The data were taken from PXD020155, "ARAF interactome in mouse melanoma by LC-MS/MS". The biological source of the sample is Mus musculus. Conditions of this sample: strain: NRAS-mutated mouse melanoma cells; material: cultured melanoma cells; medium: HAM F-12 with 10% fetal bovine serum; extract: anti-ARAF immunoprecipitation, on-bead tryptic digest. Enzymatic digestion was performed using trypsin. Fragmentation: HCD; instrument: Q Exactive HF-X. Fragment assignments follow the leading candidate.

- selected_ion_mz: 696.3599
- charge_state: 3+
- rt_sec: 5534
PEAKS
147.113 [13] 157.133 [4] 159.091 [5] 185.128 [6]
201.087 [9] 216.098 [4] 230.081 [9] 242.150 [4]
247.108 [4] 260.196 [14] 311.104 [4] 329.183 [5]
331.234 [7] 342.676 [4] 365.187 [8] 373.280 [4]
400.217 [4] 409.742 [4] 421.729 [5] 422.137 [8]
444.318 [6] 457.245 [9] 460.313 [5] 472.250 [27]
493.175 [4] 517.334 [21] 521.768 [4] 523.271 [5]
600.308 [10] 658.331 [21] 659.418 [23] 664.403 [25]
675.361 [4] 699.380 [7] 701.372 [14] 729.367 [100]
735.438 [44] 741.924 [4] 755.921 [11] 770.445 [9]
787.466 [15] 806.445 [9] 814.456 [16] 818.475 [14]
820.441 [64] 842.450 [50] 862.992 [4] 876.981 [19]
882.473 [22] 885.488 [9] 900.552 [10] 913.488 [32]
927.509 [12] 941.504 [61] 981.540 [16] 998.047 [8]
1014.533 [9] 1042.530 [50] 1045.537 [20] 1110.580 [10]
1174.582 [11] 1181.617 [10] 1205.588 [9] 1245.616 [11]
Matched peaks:
147.113 y1
260.196 y2
373.280 y3
460.313 y4
517.334 y5
664.403 y6
735.438 y7
882.473 y8
1045.537 y9
523.271 y9 2+
1174.582 y10
1245.616 y11
472.250 b4
658.331 b5
729.367 b6
365.187 b6 2+
842.450 b7
421.729 b7 2+
913.488 b8
457.245 b8 2+
1042.530 b9
521.768 b9 2+
1205.588 b10
818.475 y8-CH4SO
981.540 y9-CH4SO
1110.580 y10-CH4SO
1181.617 y11-CH4SO
701.372 a6
814.456 a7
885.488 a8
1014.533 a9
157.133 int(AL-CO)
185.128 int(AL)
201.087 int(AE)
311.104 int(YM(+15.99))
159.091 immonium W
Possible sequences:
1) RTVDWALAEYM(+15.99)AFGSLLK - 99%
Mods: oxidation on M11
Molecular formula: C96H147N23O27S
Error: +1.0 ppm
Matched intensity: 66%
Backbone bonds with an ion: 14 of 17
Another precursor seems to contribute: SEITELRRNVQALEIELQSQLALK (4+, m/z 696.14): y3 331.234, y4 444.318, y7 787.466, y8 900.552